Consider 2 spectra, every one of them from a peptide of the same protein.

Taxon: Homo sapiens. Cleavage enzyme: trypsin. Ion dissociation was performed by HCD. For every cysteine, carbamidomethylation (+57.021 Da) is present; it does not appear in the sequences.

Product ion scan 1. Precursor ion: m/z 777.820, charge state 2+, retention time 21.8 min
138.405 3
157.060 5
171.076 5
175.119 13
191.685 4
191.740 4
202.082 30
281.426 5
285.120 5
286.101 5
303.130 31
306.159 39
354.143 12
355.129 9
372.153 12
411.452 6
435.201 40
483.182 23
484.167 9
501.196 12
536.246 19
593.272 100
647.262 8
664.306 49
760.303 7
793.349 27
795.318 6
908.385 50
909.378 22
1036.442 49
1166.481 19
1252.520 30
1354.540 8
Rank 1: SNTSEQDQ[Deamidated]AGTEMR, 99%
Labelled peaks: 593.272 (y5) | 908.385 (y8) | 664.306 (y6) | 1036.442 (y9) | 435.201 (y3) | 306.159 (y2) | 303.130 (b3) | 202.082 (b2) | 1252.520 (y11) | 793.349 (y7) | 536.246 (y4) | 175.119 (y1) | 372.153 (b4-H2O) | 501.196 (b5-H2O) | 647.262 (b6) | 285.120 (b3-H2O) | 286.101 (b3-NH3)

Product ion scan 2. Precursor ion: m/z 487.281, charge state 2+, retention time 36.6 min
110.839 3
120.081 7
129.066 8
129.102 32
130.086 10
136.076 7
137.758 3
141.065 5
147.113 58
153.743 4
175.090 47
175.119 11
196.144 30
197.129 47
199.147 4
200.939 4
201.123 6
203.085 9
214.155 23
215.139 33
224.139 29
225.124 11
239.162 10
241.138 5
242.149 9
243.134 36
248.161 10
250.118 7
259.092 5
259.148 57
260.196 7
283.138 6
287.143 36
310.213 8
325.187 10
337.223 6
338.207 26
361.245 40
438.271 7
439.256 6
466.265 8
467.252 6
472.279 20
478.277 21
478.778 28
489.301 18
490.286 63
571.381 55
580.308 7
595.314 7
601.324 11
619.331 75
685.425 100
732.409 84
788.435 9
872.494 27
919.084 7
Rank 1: QLLEQ[Deamidated]TLK, 99%
Labelled peaks: 732.409 (y6) | 619.331 (y5) | 490.286 (y4) | 147.113 (y1) | 197.129 (TL-H2O internal) | 361.245 (y3) | 243.134 (LE internal) | 215.139 (TL internal) | 129.102 (y1-H2O) | 224.139 (b2-H2O) | 338.207 (b3-NH3) | 214.155 (a2) | 478.277 (precursor-H2O 2+) | 472.279 (y4-H2O) | 225.124 (b2-NH3) | 601.324 (y5-H2O) | 130.086 (y1-NH3) | 242.149 (b2) | 466.265 (b4-H2O) | 260.196 (y2) | 595.314 (b5-H2O) | 467.252 (b4-NH3) | 337.223 (b3-H2O) | 259.092 (EQ[Deamidated] internal)

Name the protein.
Cingulin-like protein 1 (CGNL1, Q0VF96).

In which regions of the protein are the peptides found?
SNTSEQDQAGTEMR (810-823), QLLEQTLK (1036-1043).

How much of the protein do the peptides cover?
22 of its 1302 residues (2%).